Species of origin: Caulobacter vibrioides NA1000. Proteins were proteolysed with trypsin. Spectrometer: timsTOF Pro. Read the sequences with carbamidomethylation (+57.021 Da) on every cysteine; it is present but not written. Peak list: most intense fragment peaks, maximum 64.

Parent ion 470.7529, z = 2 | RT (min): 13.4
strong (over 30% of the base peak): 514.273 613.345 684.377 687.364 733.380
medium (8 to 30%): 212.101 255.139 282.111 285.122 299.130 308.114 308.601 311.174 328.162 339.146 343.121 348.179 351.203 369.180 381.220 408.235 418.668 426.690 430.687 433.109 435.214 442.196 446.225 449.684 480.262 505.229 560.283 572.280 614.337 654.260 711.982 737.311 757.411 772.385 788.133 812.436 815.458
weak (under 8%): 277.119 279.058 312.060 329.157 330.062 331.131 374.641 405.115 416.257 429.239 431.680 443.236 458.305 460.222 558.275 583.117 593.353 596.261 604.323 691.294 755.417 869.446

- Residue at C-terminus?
  Arginine, R.

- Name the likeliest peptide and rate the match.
  * AGGAAVAPNGR: 0.99

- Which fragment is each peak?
  - 328.162: b5
- 329.157: y3-17
- 443.236: y4
- 514.273: y5
- 613.345: y6
- 684.377: y7
- 755.417: y8
- 812.436: y9

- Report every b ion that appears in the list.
  b5.

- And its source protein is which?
  UPF0178 protein CCNA_01273 (CCNA_01273, B8H4A1), residues 85 to 95.

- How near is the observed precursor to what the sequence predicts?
  That is an error of +2.8 ppm, since the calculated m/z is 470.7516.